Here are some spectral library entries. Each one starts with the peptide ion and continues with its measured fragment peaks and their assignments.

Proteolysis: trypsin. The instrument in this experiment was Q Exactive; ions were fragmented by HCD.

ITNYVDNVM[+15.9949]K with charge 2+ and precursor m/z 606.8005
84.081/1243 = imm K-NH3
86.097/10000 = imm L/I
87.056/1045 = imm N
88.040/342 = imm D
101.071/230
110.072/991
129.066/301
129.102/2184 = y1-H2O
130.086/423 = y1-NH3
136.076/1210 = imm Y
142.123/1327
143.118/1143
145.097/403
147.113/1030 = y1
152.107/323
169.133/514
171.113/483
173.128/398
175.119/343
187.144/3103 = a2
197.128/862 = b2-H2O
200.139/255
203.066/396
215.139/1686 = b2
216.098/1131 = internal-TN
228.134/542
230.076/249 = internal-DN
230.150/307 = y2-CH4SO
235.144/231
250.118/1201 = internal-NY-CO
278.114/456 = internal-NY
294.148/1191 = y2
311.171/820 = b3-H2O
327.202/298
329.145/450 = internal-VDN
329.181/435 = b3
333.177/238
357.104/313
370.742/898
375.114/1112
377.181/271 = internal-NYV
379.161/497 = internal-TNY
393.216/406 = y3
428.177/261
433.207/276
443.261/295 = y4-CH4SO
446.188/539
507.259/583 = y4
544.356/256
558.288/711 = y5-CH4SO
622.286/1193 = y5
657.356/859 = y6-CH4SO
672.357/519
721.355/1417 = y6
740.477/3855
820.420/537 = y7-CH4SO
842.451/434
884.417/773 = y7
914.459/325
934.463/995 = y8-CH4SO
998.459/863 = y8
1035.510/428 = y9-CH4SO
1042.518/232
1099.511/376 = y9
Posterior probability: 0.99

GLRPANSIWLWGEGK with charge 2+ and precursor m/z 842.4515
120.081/997
129.102/4359 = y1-H2O
130.065/2316
130.086/1710 = y1-NH3
132.081/728
136.075/1307
141.102/664 = internal-PA-CO
143.118/937 = a2
147.113/2634 = y1
159.091/9715 = imm W
169.097/554 = internal-PA
173.128/483
175.119/833
183.113/506
186.123/2252 = y2-H2O
187.071/489 = internal-GE
187.086/533
187.107/677 = y2-NH3
204.134/10000 = y2
244.108/796 = internal-WG
272.175/1006 = internal-IW-CO
283.140/503 = internal-PAN
300.170/1123 = internal-IW
315.166/2766 = y3-H2O
327.213/3519 = b3
333.176/1970 = y3
355.161/591
356.124/488
372.187/525 = y4-H2O
373.150/1009 = internal-WGE
390.197/9275 = y4
498.274/1353 = b9^2
554.816/647 = b10^2
558.266/693 = y5-H2O
576.277/6779 = y5
609.348/618 = b6
689.360/2071 = y6
696.378/1052 = b7
781.467/2459 = a8
809.461/4046 = b8
833.448/541 = parent-H2O^2
833.945/1084 = parent-NH3^2
875.439/1249 = y7
967.546/2360 = a9
995.541/4452 = b9
1080.630/4396 = a10
1108.624/6105 = b10
1266.709/2589 = a11
1267.712/2973 = a11+i
1294.705/2630 = b11
1295.708/3029 = b11+i
1323.731/474 = a12
1351.724/1517 = b12
1352.727/1629 = b12+i
1357.689/991 = y12
1358.693/998 = y12+i
1452.776/1198 = a13
1453.775/1548 = a13+i
1480.768/2133 = b13
1481.770/2873 = b13+i
1537.788/554 = b14
1538.791/916 = b14+i
1555.806/481
1556.807/749
Posterior probability: 0.99

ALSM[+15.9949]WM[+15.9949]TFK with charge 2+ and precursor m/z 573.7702
84.081/776 = imm K-NH3
86.097/9131 = imm L/I
91.927/246
113.071/172
120.081/669 = imm F
129.102/960 = y1-H2O
130.065/176
130.086/752 = y1-NH3
136.039/476
136.076/721
143.081/467
147.113/1473 = y1
153.066/385
154.050/1155
157.133/10000 = a2
159.091/339 = imm W
161.074/196
171.076/475
173.128/352 = internal-LS-CO
175.119/242
185.128/2903 = b2
185.164/321
189.087/144
197.128/151
200.038/373
201.123/293 = internal-LS
213.159/170
215.138/273
217.064/246 = internal-SM[+15.9949]-H2O
217.082/174
218.048/211
221.128/153
230.081/174
235.074/963 = internal-SM[+15.9949]
254.149/232 = b3-H2O
272.160/466 = b3
294.181/670 = y2
334.121/306 = internal-M[+15.9949]W
377.217/180 = y3-H2O
395.228/1094 = y3
406.193/450 = y6-CH4SO^2
417.159/160 = internal-WM[+15.9949]T-H2O
417.710/357
421.152/273 = internal-SM[+15.9949]W
435.169/155 = internal-WM[+15.9949]T
438.191/331 = y6^2
440.705/214
449.709/1006 = y7-CH4SO^2
478.265/451 = y4-CH4SO
481.709/352 = y7^2
522.268/308
529.246/160 = y8-H2O^2
542.265/728 = y4
621.333/259
664.344/1046 = y5-CH4SO
710.329/151 = y5-H2O
728.342/1575 = y5
747.379/186
811.378/567 = y6-CH4SO
834.413/1418
875.377/354 = y6
880.399/197
898.411/2876 = y7-CH4SO
962.410/1444 = y7
Posterior probability: 0.99